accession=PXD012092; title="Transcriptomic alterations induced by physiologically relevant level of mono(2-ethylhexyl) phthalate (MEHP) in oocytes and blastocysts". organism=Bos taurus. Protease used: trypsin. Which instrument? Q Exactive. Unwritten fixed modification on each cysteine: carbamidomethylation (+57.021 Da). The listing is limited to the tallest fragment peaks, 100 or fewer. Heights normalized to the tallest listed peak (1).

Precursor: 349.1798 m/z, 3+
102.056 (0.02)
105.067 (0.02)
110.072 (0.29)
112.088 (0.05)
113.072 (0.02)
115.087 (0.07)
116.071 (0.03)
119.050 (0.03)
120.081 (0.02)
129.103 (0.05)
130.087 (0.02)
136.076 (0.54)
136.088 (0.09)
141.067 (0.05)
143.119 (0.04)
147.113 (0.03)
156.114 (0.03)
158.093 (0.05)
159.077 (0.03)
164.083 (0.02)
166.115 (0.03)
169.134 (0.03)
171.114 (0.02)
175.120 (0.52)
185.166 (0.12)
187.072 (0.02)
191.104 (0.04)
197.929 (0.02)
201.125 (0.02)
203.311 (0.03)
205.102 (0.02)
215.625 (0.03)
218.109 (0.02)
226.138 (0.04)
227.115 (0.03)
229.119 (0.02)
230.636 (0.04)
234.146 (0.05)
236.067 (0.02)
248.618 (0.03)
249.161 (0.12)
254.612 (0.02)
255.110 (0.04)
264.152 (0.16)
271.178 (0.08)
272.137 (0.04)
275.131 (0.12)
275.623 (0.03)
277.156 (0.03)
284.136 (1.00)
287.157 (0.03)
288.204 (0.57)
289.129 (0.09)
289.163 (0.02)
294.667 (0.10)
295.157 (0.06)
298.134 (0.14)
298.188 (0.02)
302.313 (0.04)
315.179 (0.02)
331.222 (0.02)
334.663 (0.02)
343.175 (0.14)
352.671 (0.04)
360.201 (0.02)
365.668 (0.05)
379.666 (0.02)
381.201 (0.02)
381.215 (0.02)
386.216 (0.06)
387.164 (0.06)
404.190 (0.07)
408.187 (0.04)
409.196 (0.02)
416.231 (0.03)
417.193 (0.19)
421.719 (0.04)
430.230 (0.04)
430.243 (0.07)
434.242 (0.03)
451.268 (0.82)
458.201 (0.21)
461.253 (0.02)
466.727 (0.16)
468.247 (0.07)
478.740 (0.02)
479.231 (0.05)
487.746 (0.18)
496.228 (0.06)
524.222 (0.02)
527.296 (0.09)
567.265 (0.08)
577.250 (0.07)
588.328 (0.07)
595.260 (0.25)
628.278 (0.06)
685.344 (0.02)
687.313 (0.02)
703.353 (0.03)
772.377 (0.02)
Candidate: ADRDHYIR
Match probability: 99%
PTMs: none
Theoretical neutral mass: 1044.5101 Da
Explained intensity: 57%
Cleavages seen: 7 of 7
Protein: Metalloendopeptidase (ASTL, A0AAA9SZV8)
Protein positions: 196-203
Observed mass: 1044.518 Da
What each peak is: 110.07 (imm H) | 112.09 (imm R-NH3) | 136.08 (imm Y) | 158.09 (y1-NH3) | 159.08 (a2) | 175.12 (y1) | 187.07 (b2) | 226.14 (y3 2+) | 249.16 (int. YI-CO) | 271.18 (y2-NH3) | 272.14 (int. DR) | 277.16 (int. YI) | 287.16 (y6 3+) | 288.20 (y2) | 289.13 (b5-H2O 2+) | 294.67 (y4 2+) | 298.13 (b5 2+) | 315.18 (a3) | 343.18 (b3) | 379.67 (b6 2+) | 387.16 (int. DRD) | 409.20 (int. RDH) | 421.72 (y6-NH3 2+) | 430.23 (y6 2+) | 434.24 (y3-NH3) | 451.27 (y3) | 458.20 (b4) | 478.74 (y7-H2O 2+) | 479.23 (y7-NH3 2+) | 487.75 (y7 2+) | 524.22 (int. DRDH) | 567.27 (a5) | 577.25 (b5-H2O) | 588.33 (y4) | 595.26 (b5) | 685.34 (y5-H2O) | 703.35 (y5)